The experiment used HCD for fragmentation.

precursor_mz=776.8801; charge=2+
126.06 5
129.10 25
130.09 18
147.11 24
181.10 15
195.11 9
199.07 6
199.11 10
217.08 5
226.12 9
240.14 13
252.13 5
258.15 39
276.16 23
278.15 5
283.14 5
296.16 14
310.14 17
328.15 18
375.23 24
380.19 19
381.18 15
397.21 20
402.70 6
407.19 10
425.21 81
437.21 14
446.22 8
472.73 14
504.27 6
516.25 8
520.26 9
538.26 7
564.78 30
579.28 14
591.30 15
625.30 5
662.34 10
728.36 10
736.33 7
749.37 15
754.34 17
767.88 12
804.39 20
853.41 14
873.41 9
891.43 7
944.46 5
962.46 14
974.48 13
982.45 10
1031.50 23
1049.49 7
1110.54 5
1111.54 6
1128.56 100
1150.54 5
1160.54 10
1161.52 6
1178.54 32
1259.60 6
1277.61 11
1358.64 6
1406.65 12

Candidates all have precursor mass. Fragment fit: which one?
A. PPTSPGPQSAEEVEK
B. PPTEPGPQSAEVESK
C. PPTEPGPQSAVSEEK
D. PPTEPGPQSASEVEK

Option D.

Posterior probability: 0.99
Fragment matches:
y1	147.11
y2	276.16
y3	375.23
y4	504.27
y5	591.30
y6	662.34
y7	749.37
y9	974.48
y10	1031.50
y11	1128.56
y11(2+)	564.78
y13	1358.64
y14(2+)	728.36
b2	195.11
b3	296.16
b4	425.21
b6	579.28
b8	804.39
b9	891.43
b10	962.46
b11	1049.49
b12	1178.54
b13	1277.61
b14	1406.65
y1-H2O	129.10
y1-NH3	130.09
y2-H2O	258.15
y11-H2O	1110.54
y11-NH3	1111.54
b3-H2O	278.15
b4-H2O	407.19
b9-H2O	873.41
b10-H2O	944.46
b12-NH3	1161.52
b13-H2O	1259.60
a4	397.21
a12	1150.54
parent-H2O(2+)	767.88
internal PT-H2O	181.10
internal SE-H2O	199.07
internal PT	199.11
internal SE	217.08
internal PQ	226.12
internal PGP	252.13
internal GPQ	283.14
internal PTE-H2O	310.14
internal PTE	328.15
internal PGPQ	380.19
internal EPGP	381.18
internal PGPQSA	538.26